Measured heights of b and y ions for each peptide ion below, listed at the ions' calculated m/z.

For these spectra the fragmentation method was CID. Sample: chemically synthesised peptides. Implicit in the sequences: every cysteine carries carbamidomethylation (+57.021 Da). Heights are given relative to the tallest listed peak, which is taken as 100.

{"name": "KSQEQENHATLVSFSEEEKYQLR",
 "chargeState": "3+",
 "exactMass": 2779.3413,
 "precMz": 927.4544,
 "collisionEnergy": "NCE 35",
 "msms": [[288.203,5,"y2"],[344.193,2,"b3"],[354.214,4,"y5++"],[416.262,16,"y3"],[418.735,4,"y6++"],[473.235,13,"b4"],[483.256,4,"y7++"],[491.223,20,"b8++"],[526.741,25,"b9++"],[577.265,42,"b10++"],[579.325,65,"y4"],[591.293,15,"y9++"],[601.294,9,"b5"],[633.807,56,"b11++"],[664.828,11,"y10++"],[683.341,71,"b12++"],[707.420,69,"y5"],[708.344,75,"y11++"],[726.857,35,"b13++"],[730.337,13,"b6"],[757.878,13,"y12++"],[800.392,18,"b14++"],[814.420,25,"y13++"],[836.462,51,"y6"],[843.908,16,"b15++"],[844.380,47,"b7"],[864.944,44,"y14++"],[900.462,71,"y15++"],[908.429,35,"b16++"],[965.505,65,"y7"],[968.992,31,"y16++"],[972.950,18,"b17++"],[981.438,24,"b8"],[1026.013,53,"y17++"],[1037.472,47,"b18++"],[1052.476,20,"b9"],[1090.535,35,"y18++"],[1094.548,47,"y8"],[1101.519,56,"b19++"],[1153.523,15,"b10"],[1154.564,47,"y19++"],[1181.580,96,"y9"],[1183.051,62,"b20++"],[1219.085,40,"y20++"],[1247.080,29,"b21++"],[1266.607,15,"b11"],[1283.114,13,"y21++"],[1303.622,38,"b22++"],[1326.630,49,"y22++"],[1328.648,56,"y10"],[1365.676,27,"b12"],[1415.680,100,"y11"],[1452.708,5,"b13"],[1514.749,33,"y12"],[1599.776,4,"b14"],[1627.833,5,"y13"],[1728.880,7,"y14"],[1799.917,2,"y15"],[1815.851,2,"b16"]]}

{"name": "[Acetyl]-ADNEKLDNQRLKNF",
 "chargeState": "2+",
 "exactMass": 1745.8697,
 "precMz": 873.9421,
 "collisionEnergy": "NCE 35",
 "msms": [[280.129,2,"y2"],[343.125,7,"b3"],[408.224,5,"y3"],[472.167,14,"b4"],[521.308,4,"y4"],[600.262,9,"b5"],[613.792,7,"b10++"],[638.362,24,"y10++"],[670.334,5,"b11++"],[677.409,19,"y5"],[702.883,4,"y11++"],[713.346,18,"b6"],[734.381,100,"b12++"],[759.905,75,"y12++"],[791.403,28,"b13++"],[805.468,9,"y6"],[817.418,14,"y13++"],[828.373,49,"b7"],[919.511,69,"y7"],[942.416,4,"b8"],[1034.538,38,"y8"],[1070.475,3,"b9"],[1147.622,37,"y9"],[1226.576,8,"b10"],[1275.717,8,"y10"],[1339.660,9,"b11"],[1404.759,1,"y11"],[1467.755,2,"b12"]]}

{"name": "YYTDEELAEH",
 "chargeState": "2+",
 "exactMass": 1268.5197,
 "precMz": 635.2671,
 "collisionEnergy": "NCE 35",
 "msms": [[285.119,2,"y2"],[299.645,40,"y5++"],[327.134,24,"b2"],[356.156,9,"y3"],[428.182,7,"b3"],[469.241,7,"y4"],[472.204,3,"y8++"],[543.209,6,"b4"],[553.735,3,"y9++"],[598.283,10,"y5"],[672.251,4,"b5"],[727.326,9,"y6"],[801.294,6,"b6"],[842.353,19,"y7"],[914.378,6,"b7"],[943.400,100,"y8"],[985.415,4,"b8"],[1106.464,3,"y9"],[1114.458,3,"b9"]]}

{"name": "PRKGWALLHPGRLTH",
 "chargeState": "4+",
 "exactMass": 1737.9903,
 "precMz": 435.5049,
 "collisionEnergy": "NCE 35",
 "msms": [[129.066,1,"y2++"],[156.077,11,"y1"],[185.608,1,"y3++"],[191.632,1,"b3++"],[227.466,2,"y6+++"],[254.161,4,"b2"],[273.152,3,"y7+++"],[292.169,1,"y5++"],[310.847,3,"y8+++"],[313.182,7,"b5++"],[340.696,100,"y6++"],[348.701,11,"b6++"],[353.879,13,"b9+++"],[370.208,2,"y3"],[372.221,4,"y10+++"],[382.256,6,"b3"],[386.229,3,"b10+++"],[405.243,19,"b7++"],[409.225,16,"y7++"],[439.278,2,"b4"],[453.254,3,"y12+++"],[457.270,5,"b12+++"],[461.785,30,"b8++"],[465.767,9,"y8++"],[494.965,2,"b13+++"],[495.953,4,"y13+++"],[522.309,12,"y9++"],[526.310,5,"y4"],[528.648,14,"b14+++"],[530.314,71,"b9++"],[547.986,4,"y14+++"],[557.828,11,"y10++"],[583.331,5,"y5"],[625.357,4,"b5"],[679.378,2,"y12++"],[680.384,31,"y6"],[696.394,3,"b6"],[809.478,3,"b7"],[922.562,2,"b8"]]}

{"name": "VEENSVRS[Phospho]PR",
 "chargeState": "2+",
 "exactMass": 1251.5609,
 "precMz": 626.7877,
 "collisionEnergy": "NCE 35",
 "msms": [[229.118,3,"b2"],[272.172,100,"y2"],[358.161,1,"b3"],[391.189,1,"y6++"],[439.170,10,"y3"],[448.211,4,"y7++"],[472.204,3,"b4"],[491.206,2,"b8++"],[512.732,18,"y8++"],[539.732,2,"b9++"],[577.253,25,"y9++"],[595.271,30,"y4"],[694.340,4,"y5"],[781.372,3,"y6"],[814.405,13,"b7"],[895.415,2,"y7"],[981.404,23,"b8"],[1024.457,1,"y8"]]}

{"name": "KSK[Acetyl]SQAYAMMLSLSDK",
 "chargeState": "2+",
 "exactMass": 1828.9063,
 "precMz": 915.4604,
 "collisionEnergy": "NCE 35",
 "msms": [[262.140,1,"y2"],[349.172,15,"y3"],[386.240,4,"b3"],[462.256,9,"y4"],[473.272,5,"b4"],[498.249,2,"y9++"],[519.258,3,"b9++"],[549.288,30,"y5"],[584.778,4,"b10++"],[601.330,5,"b5"],[641.320,1,"b11++"],[662.372,21,"y6"],[672.367,12,"b6"],[679.328,2,"y12++"],[684.836,2,"b12++"],[722.844,1,"y13++"],[741.378,1,"b13++"],[784.894,3,"b14++"],[793.412,26,"y7"],[807.897,4,"y14++"],[835.431,16,"b7"],[842.408,8,"b15++"],[851.413,12,"y15++"],[906.468,100,"b8"],[924.453,17,"y8"],[995.490,45,"y9"],[1037.508,23,"b9"],[1158.553,48,"y10"],[1168.549,19,"b10"],[1229.590,41,"y11"],[1281.633,29,"b11"],[1357.649,17,"y12"],[1368.665,11,"b12"],[1444.681,35,"y13"],[1481.749,13,"b13"],[1568.781,6,"b14"],[1614.787,8,"y14"],[1683.808,19,"b15"],[1701.819,20,"y15"]]}

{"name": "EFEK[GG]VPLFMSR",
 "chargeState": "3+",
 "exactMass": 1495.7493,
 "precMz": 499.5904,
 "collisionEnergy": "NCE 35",
 "msms": [[175.119,1,"y1"],[262.151,4,"y2"],[270.634,6,"y4++"],[277.118,1,"b2"],[374.187,2,"b5++"],[375.702,100,"y6++"],[393.191,13,"y3"],[422.714,1,"b6++"],[425.236,10,"y7++"],[479.256,7,"b7++"],[540.260,25,"y4"],[546.305,4,"y8++"],[552.790,1,"b8++"],[610.826,7,"y9++"],[618.310,16,"b9++"],[648.299,2,"b4"],[653.344,6,"y5"],[661.826,1,"b10++"],[684.361,1,"y10++"],[747.367,9,"b5"],[750.397,28,"y6"]]}

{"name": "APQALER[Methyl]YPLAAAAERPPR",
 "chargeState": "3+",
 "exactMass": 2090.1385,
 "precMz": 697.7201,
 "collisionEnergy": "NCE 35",
 "msms": [[263.166,29,"y4++"],[272.172,4,"y2"],[297.156,16,"b3"],[327.688,3,"y5++"],[363.206,8,"y6++"],[368.193,14,"b4"],[369.224,39,"y3"],[390.722,6,"b7++"],[398.725,6,"y7++"],[434.243,4,"y8++"],[469.762,11,"y9++"],[472.253,3,"b8++"],[481.277,11,"b5"],[520.780,12,"b9++"],[525.326,10,"y4"],[526.304,11,"y10++"],[574.830,24,"y11++"],[577.322,23,"b10++"],[610.320,22,"b6"],[612.840,39,"b11++"],[648.359,27,"b12++"],[654.368,16,"y5"],[656.362,33,"y12++"],[683.878,25,"b13++"],[719.396,7,"b14++"],[725.405,11,"y6"],[741.420,54,"y13++"],[780.436,10,"b7"],[796.442,16,"y7"],[805.942,18,"y14++"],[861.968,100,"b16++"],[867.480,30,"y8"],[898.002,15,"y16++"],[910.494,9,"b17++"],[938.517,34,"y9"],[943.500,10,"b8"],[959.021,21,"b18++"],[962.032,14,"y17++"],[1010.558,4,"y18++"],[1051.601,3,"y10"],[1148.653,3,"y11"],[1153.636,4,"b10"],[1224.674,5,"b11"],[1295.711,3,"b12"],[1366.748,3,"b13"],[1566.828,13,"b15"]]}

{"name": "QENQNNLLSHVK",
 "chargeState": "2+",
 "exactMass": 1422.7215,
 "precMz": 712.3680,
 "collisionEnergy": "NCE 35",
 "msms": [[246.181,15,"y2"],[258.108,7,"b2"],[372.151,7,"b3"],[383.240,22,"y3"],[470.272,100,"y4"],[500.210,11,"b4"],[526.796,7,"y9++"],[583.356,85,"y5"],[589.781,7,"b10++"],[614.253,7,"b5"],[639.315,41,"b11++"],[648.339,56,"y11++"],[696.440,44,"y6"],[728.296,4,"b6"],[810.483,33,"y7"],[841.380,7,"b7"],[924.526,22,"y8"],[954.464,19,"b8"],[1166.628,26,"y10"],[1178.555,7,"b10"],[1277.623,7,"b11"]]}

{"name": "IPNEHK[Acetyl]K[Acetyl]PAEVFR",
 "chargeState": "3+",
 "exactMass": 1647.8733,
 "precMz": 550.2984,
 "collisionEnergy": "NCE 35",
 "msms": [[211.144,2,"b2"],[322.187,2,"y2"],[359.698,21,"y6++"],[381.201,1,"b6++"],[421.256,7,"y3"],[444.751,6,"y7++"],[454.230,1,"b4"],[466.253,60,"b7++"],[514.780,3,"b8++"],[529.803,19,"y8++"],[591.289,9,"b5"],[598.333,3,"y9++"],[614.820,5,"b10++"],[621.336,6,"y5"],[662.854,2,"y10++"],[718.388,64,"y6"],[719.875,38,"y11++"],[761.394,2,"b6"],[768.402,100,"y12++"],[888.494,2,"y7"],[931.500,13,"b7"]]}

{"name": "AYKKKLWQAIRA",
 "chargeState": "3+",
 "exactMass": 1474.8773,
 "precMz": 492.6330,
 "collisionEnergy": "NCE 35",
 "msms": [[235.108,4,"b2"],[246.156,2,"y2"],[359.240,6,"y3"],[363.203,2,"b3"],[366.742,3,"b6++"],[372.711,4,"y6++"],[429.253,2,"y7++"],[430.277,25,"y4"],[459.782,8,"b7++"],[523.811,8,"b8++"],[557.348,57,"y9++"],[558.336,26,"y5"],[559.329,10,"b9++"],[615.872,11,"b10++"],[619.393,2,"b5"],[621.396,100,"y10++"],[702.927,7,"y11++"],[732.477,4,"b6"],[744.415,9,"y6"],[857.499,6,"y7"],[985.594,3,"y8"]]}

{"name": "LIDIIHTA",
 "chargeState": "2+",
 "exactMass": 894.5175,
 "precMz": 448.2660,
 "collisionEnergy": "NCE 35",
 "msms": [[191.103,1,"y2"],[227.175,31,"b2"],[328.162,4,"y3"],[342.202,11,"b3"],[403.742,3,"b7++"],[441.246,10,"y4"],[455.286,2,"b4"],[554.330,7,"y5"],[568.370,2,"b5"],[669.357,100,"y6"],[705.429,2,"b6"],[782.441,2,"y7"]]}

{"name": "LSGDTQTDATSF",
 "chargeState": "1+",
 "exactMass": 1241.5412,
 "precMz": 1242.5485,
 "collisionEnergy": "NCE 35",
 "msms": [[373.172,2,"b4"],[474.219,3,"b5"],[602.278,16,"b6"],[641.278,8,"y6"],[703.326,13,"b7"],[769.336,10,"y7"],[818.353,49,"b8"],[870.384,16,"y8"],[889.390,75,"b9"],[990.437,100,"b10"],[1042.432,34,"y10"],[1077.469,72,"b11"],[1129.464,5,"y11"]]}